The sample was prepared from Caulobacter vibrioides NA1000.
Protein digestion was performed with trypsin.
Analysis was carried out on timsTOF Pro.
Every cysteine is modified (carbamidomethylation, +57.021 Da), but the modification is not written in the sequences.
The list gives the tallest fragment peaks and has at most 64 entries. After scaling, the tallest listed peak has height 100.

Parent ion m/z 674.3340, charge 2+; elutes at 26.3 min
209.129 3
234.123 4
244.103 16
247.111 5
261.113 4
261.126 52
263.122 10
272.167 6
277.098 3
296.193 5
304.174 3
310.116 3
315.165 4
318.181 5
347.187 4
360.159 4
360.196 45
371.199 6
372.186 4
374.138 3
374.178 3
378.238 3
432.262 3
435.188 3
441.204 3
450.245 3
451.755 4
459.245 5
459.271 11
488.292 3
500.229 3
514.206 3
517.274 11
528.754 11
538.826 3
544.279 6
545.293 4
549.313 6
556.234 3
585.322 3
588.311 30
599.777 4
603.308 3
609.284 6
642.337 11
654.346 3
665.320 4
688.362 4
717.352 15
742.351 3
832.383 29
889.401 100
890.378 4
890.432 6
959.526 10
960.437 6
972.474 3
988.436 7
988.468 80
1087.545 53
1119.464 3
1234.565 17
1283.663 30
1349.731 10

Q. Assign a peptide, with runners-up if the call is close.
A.
1. LM[+15.9949]VVGDEAEAAAR: 0.99

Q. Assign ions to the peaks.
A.
mz,ion
889.401,y9
988.468,y10
1087.545,y11
261.126,b2
360.196,b3
588.311,y6
832.383,y8
1234.565,y12
717.352,y7
642.337,precursor-CH4SO²⁺
517.274,y5
459.271,b4
544.279,y11²⁺
609.284,y12-NH3²⁺
960.437,b9
371.199,y4-NH3
247.111,internal-M[+15.9949]V
665.320,precursor-H2O²⁺
742.351,b7-H2O

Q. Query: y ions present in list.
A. y5, y6, y7, y8, y9, y10, y11 and y12.

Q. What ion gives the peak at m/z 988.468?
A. The annotation at m/z 988.468 is y10, which stands for the last 10 residues (VGDEAEAAAR), charge 1+.

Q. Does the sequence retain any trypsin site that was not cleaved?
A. No missed cleavages.